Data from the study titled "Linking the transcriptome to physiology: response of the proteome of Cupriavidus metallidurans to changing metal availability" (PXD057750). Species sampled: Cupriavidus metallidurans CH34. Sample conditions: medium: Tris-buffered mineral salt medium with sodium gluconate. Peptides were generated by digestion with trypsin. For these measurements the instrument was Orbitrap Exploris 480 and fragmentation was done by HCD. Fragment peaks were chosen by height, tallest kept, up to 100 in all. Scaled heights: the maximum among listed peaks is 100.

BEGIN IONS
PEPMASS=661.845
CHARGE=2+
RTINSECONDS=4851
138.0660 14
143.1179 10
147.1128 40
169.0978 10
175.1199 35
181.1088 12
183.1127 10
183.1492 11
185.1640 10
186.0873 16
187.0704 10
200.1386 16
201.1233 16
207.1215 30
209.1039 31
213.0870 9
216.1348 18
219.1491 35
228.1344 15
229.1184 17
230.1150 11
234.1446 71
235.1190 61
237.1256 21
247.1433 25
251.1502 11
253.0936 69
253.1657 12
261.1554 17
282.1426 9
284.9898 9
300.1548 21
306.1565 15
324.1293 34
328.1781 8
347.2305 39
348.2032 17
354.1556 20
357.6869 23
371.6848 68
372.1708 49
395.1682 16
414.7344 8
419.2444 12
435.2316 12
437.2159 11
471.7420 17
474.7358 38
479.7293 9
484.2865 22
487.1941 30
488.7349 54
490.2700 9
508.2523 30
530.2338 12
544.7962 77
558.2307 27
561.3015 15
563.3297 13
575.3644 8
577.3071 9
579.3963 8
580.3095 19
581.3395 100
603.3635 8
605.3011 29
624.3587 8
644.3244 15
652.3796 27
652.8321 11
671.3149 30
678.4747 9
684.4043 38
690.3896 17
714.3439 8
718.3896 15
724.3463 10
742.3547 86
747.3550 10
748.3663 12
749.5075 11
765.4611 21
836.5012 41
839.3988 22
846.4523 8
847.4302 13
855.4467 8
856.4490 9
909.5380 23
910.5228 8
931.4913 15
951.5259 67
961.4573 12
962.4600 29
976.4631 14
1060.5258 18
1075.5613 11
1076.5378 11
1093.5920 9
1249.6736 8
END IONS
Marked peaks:
147.1128 → y1 +K
234.1446 → y2 +S
347.2305 → y3 +I
484.2865 → y4 +H
581.3395 → y5 +P
652.3796 → y6 +A
765.4611 → y7 +L
836.5012 → y8 +A
951.5259 → y9 +D
544.7962 → y10++ +H
580.3095 → y11++ +A
372.1708 → b3 +YAH
487.1941 → b4 +D
558.2307 → b5 +A
671.3149 → b6 +L
742.3547 → b7 +A
839.3988 → b8 +P
976.4631 → b9 +H
488.7349 → b9++
216.1348 → y2-H2O
563.3297 → y5-H2O
354.1556 → b3-H2O
724.3463 → b7-H2O
479.7293 → b9-H2O++
530.2338 → a5
169.0978 → int(AP)
181.1088 → int(AH-CO)
183.1127 → int(IS-H2O)
187.0704 → int(DA)
201.1233 → int(IS)
209.1039 → int(AH)
235.1190 → int(PH)
251.1502 → int(HI)
253.0936 → int(HD)
300.1548 → int(DAL)
306.1565 → int(APH)
324.1293 → int(AHD)
348.2032 → int(PHI)
395.1682 → int(AHDA)
435.2316 → int(PHIS)
437.2159 → int(HDAL)
Candidate peptides:
#1 YAHDALAPHISK 99%
Modified residues: none
Theoretical neutral mass: 1321.6779 Da
Share of listed intensity explained: 57%
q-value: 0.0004
Protein match: Superoxide dismutase (sodB, Q1LR01)
Location: 10-21
Precursor neutral mass: 1321.675 Da
Residues the ladder does not order: none